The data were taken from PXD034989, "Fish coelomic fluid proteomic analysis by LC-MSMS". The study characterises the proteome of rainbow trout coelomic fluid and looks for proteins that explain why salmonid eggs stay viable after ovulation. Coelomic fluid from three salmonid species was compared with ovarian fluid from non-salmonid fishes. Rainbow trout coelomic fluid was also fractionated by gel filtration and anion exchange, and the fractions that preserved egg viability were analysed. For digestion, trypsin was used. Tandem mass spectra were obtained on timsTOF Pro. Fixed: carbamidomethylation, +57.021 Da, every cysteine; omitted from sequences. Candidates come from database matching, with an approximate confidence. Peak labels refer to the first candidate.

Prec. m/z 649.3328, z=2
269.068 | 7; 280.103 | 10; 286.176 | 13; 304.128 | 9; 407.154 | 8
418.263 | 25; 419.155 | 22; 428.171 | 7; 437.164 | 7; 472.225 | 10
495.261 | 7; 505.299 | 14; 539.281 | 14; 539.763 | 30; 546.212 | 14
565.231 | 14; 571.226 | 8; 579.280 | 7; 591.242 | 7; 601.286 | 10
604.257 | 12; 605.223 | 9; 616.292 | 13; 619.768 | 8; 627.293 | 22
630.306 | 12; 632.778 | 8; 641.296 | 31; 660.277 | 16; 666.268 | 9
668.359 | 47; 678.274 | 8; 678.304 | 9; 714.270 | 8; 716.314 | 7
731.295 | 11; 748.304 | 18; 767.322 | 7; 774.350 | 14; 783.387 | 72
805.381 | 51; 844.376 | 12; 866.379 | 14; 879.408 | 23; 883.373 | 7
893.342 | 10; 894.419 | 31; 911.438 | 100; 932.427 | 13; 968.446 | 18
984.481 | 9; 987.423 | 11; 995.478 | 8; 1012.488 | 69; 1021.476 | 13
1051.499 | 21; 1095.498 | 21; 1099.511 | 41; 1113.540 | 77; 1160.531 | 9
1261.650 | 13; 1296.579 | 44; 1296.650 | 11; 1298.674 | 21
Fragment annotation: [(911.438, "y_8"), (1113.540, "y_10"), (783.387, "y_7"), (1012.488, "y_9"), (668.359, "y_6"), (894.419, "y_8-17"), (418.263, "y_4"), (505.299, "y_5"), (286.176, "b_3"), (630.306, "b_6"), (407.154, "int(QDY)"), (995.478, "y_9-17"), (437.164, "int(DYSA)")]
Shortlist:
  AITTQDYSAISK - secure
Calculated mass: 1296.6561 Da; Mass error: -3.9 ppm; Cleavages seen: 7 of 11; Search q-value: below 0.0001; Source protein: Periostin-like isoform X1 (LOC113114786, A0A6P6QW98); Residues: 110-121; Residues the ladder does not order: A1-I2, A9-K12